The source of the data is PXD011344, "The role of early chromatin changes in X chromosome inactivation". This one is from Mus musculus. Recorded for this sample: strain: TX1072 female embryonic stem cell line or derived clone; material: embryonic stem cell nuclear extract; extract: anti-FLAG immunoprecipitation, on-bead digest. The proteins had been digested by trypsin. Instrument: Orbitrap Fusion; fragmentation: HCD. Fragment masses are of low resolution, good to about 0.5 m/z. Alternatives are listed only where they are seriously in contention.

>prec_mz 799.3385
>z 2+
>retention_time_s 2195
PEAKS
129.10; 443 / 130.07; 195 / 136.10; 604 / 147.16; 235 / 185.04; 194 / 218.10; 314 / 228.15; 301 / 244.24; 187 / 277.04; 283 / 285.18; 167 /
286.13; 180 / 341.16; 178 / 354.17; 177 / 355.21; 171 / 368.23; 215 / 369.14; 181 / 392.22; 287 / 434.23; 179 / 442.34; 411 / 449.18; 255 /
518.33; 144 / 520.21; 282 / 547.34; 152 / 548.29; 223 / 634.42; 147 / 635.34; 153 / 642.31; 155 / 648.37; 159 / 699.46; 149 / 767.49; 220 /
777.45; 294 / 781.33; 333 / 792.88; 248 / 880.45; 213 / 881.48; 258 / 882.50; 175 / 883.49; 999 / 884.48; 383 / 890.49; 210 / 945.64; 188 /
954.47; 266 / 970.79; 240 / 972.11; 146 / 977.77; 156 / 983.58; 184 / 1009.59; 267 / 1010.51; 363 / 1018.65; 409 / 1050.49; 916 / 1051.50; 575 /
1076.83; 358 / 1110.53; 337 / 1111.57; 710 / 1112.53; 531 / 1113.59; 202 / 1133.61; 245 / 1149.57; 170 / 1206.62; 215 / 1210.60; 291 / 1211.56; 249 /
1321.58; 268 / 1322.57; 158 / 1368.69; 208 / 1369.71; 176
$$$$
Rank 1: M[Oxidation]EDGVGCLETAEEAK
Reliability: near certain, 99%
Modified residues: oxidation on M1
Formula: C63H104N16O28S2
Theoretical neutral mass: 1596.6647 Da
Precursor error: -1.4 ppm
Share of listed intensity explained: 27%
Bonds covered: 10 of 14
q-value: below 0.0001
Source protein: Myosin-9 (Myh9, Q8VDD5)
Position in protein: 1373-1387
Organism: Mus musculus
Neutral mass: 1596.662 Da
Peak annotations: 129.10 y1-H2O+; 147.16 y1+; 218.10 y2+; 277.04 b2+; 392.22 b3+; 449.18 b4+; 520.21 a5+; 547.34 y5+; 548.29 b5+; 648.37 y6+; 777.45 y7+; 890.49 y8+; 1050.49 y10+; 1149.57 y11+; 1206.62 y12+; 1321.58 y13+; 1322.57 y13+ isotope